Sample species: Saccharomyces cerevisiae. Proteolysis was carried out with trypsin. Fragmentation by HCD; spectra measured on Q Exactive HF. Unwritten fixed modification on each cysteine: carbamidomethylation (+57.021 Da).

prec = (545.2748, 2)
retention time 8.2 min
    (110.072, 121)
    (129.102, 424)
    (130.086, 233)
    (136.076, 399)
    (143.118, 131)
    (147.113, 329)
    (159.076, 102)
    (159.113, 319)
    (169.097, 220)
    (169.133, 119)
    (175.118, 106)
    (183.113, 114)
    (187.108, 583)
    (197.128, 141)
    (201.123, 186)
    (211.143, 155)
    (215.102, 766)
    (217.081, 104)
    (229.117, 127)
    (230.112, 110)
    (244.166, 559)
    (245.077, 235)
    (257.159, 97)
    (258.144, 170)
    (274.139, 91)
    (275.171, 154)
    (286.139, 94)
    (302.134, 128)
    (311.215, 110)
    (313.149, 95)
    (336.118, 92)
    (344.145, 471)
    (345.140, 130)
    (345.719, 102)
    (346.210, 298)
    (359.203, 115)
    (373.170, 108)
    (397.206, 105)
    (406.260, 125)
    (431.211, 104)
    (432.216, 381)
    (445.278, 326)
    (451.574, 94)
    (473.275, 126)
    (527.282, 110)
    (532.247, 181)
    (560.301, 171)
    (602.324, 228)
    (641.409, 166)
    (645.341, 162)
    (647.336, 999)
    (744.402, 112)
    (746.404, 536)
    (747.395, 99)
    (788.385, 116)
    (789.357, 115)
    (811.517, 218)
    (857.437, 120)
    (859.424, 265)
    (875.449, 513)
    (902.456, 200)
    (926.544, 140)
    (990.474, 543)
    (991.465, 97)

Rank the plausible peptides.
VDEVSDVAQK (very high)

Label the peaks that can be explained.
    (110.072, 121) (unknown)
    (129.102, 424) (y1-H2O)
    (130.086, 233) (y1-NH3)
    (136.076, 399) (unknown)
    (143.118, 131) (unknown)
    (147.113, 329) (y1)
    (159.076, 102) (unknown)
    (159.113, 319) (unknown)
    (169.097, 220) (unknown)
    (169.133, 119) (unknown)
    (175.118, 106) (unknown)
    (183.113, 114) (unknown)
    (187.108, 583) (a2)
    (197.128, 141) (unknown)
    (201.123, 186) (internal-EV-CO)
    (211.143, 155) (unknown)
    (215.102, 766) (b2)
    (217.081, 104) (internal-DE-CO)
    (229.117, 127) (internal-EV)
    (230.112, 110) (unknown)
    (244.166, 559) (unknown)
    (245.077, 235) (internal-DE)
    (257.159, 97) (y2-H2O)
    (258.144, 170) (y2-NH3)
    (274.139, 91) (unknown)
    (275.171, 154) (y2)
    (286.139, 94) (internal-DVA)
    (302.134, 128) (internal-VSD)
    (311.215, 110) (unknown)
    (313.149, 95) (unknown)
    (336.118, 92) (unknown)
    (344.145, 471) (b3)
    (345.140, 130) (unknown)
    (345.719, 102) (unknown)
    (346.210, 298) (y3)
    (359.203, 115) (unknown)
    (373.170, 108) (internal-SDVA)
    (397.206, 105) (unknown)
    (406.260, 125) (unknown)
    (431.211, 104) (unknown)
    (432.216, 381) (unknown)
    (445.278, 326) (y4)
    (451.574, 94) (unknown)
    (473.275, 126) (unknown)
    (527.282, 110) (unknown)
    (532.247, 181) (unknown)
    (560.301, 171) (y5)
    (602.324, 228) (unknown)
    (641.409, 166) (unknown)
    (645.341, 162) (unknown)
    (647.336, 999) (y6)
    (744.402, 112) (unknown)
    (746.404, 536) (y7)
    (747.395, 99) (unknown)
    (788.385, 116) (unknown)
    (789.357, 115) (unknown)
    (811.517, 218) (unknown)
    (857.437, 120) (y8-H2O)
    (859.424, 265) (unknown)
    (875.449, 513) (y8)
    (902.456, 200) (unknown)
    (926.544, 140) (unknown)
    (990.474, 543) (y9)
    (991.465, 97) (unknown)

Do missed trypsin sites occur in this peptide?
None were missed.